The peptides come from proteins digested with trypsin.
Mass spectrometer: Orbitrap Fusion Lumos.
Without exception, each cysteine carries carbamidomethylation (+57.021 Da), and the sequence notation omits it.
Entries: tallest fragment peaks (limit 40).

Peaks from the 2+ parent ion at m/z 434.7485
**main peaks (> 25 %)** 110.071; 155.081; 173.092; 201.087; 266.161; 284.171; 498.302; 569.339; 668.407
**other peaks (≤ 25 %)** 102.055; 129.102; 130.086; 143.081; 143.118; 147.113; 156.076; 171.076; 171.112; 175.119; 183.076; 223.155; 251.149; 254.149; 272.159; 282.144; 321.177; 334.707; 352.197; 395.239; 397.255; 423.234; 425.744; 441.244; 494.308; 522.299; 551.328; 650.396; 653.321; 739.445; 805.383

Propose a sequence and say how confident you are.
1. EAVATLHK (firm, 99%)

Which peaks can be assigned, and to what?
  102.055 a1
  110.071 immonium H
  129.102 y1-H2O
  130.086 y1-NH3
  143.118 int AV-CO
  147.113 y1
  171.112 int AV
  173.092 a2
  183.076 b2-H2O
  201.087 b2
  223.155 int LH-CO
  251.149 int LH
  266.161 y2-H2O
  272.159 a3
  282.144 b3-H2O
  284.171 y2
  334.707 y6²⁺
  352.197 int TLH
  397.255 y3
  423.234 int ATLH
  425.744 precursor-H2O²⁺
  498.302 y4
  551.328 y5-H2O
  569.339 y5
  650.396 y6-H2O
  668.407 y6
  739.445 y7

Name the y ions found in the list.
y1, y2, y3, y4, y5, y6 and y7.

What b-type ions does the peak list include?
b2.

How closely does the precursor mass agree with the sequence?
m/z (calc) = 434.7480; error = +1.2 ppm.

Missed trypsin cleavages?
No.